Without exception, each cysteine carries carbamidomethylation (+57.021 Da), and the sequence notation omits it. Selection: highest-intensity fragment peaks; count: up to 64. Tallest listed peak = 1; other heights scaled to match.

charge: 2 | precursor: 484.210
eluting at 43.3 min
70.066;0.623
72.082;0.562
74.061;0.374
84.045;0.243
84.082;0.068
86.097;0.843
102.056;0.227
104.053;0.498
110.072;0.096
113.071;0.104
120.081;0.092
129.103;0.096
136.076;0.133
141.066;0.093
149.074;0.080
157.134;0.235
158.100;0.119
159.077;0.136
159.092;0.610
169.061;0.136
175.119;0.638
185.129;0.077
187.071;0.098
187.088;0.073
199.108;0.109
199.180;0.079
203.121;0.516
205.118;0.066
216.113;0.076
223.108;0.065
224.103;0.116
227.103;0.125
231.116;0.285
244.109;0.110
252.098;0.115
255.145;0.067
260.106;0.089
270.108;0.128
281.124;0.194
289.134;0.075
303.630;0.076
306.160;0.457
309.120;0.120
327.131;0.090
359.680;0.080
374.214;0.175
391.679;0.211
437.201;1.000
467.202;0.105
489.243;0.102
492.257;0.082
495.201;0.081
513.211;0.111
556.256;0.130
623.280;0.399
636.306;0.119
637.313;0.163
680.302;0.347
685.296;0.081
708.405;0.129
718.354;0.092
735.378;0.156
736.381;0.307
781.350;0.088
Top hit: EGTGWMMR, 0.99
Elemental formula: C40H62N12O12S2 | Share of listed intensity explained: 44% | Bond coverage: 6 of 7 | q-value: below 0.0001 | Residues the ladder does not order: E1-G2
Matched peaks: 175.119 y1, 306.160 y2, 437.201 y3, 623.280 y4, 680.302 y5, 781.350 y6, 187.071 b2, 289.134 y2-NH3, 303.630 y4-NH3²⁺, 169.061 b2-H2O, 270.108 b3-H2O, 327.131 b4-H2O, 513.211 b5-H2O, 102.056 a1, 159.077 a2, 74.061 imm(T), 84.045 imm(E-H2O), 104.053 imm(M), 159.092 imm(W)

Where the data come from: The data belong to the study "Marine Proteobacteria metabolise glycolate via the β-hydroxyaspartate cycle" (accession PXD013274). The sample analysed here came from Paracoccus denitrificans PD1222. Sample details: strain: PD1222; material: cells; time: mid-exponential phase; extract: SDS lysate, tryptic peptides (SP3). The peptides result from digestion with trypsin. Spectra were acquired on Q Exactive.